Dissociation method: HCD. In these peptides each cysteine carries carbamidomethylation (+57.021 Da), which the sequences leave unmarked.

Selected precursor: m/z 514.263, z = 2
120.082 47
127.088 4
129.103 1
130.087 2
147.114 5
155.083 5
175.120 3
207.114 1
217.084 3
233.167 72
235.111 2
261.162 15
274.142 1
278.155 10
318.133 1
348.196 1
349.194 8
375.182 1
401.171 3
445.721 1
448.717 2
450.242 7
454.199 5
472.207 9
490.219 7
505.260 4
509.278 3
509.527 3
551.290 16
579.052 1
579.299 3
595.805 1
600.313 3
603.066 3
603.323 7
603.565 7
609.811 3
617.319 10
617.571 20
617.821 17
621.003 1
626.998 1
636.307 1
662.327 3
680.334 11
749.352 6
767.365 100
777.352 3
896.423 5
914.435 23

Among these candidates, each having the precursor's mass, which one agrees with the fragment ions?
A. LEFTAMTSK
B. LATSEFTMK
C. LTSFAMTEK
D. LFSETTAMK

D, which is LFSETTAMK.

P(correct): 99%
Ion assignments: y(1) (147.114) | y(2) (278.155) | y(3) (349.194) | y(4) (450.242) | y(5) (551.290) | y(6) (680.334) | y(7) (767.365) | y(8) (914.435) | b(2) (261.162) | b(3) (348.196) | y(1)-H2O (129.103) | y(1)-NH3 (130.087) | y(6)-H2O (662.327) | y(7)-H2O (749.352) | y(7)-H2O^2+ (375.182) | y(8)-H2O (896.423) | y(8)-H2O^2+ (448.717) | a(2) (233.167) | p-H2O^2+ (505.260) | int(FS-CO) (207.114) | int(SE) (217.084) | int(FS) (235.111) | int(TTA) (274.142) | int(SET) (318.133) | immonium F (120.082)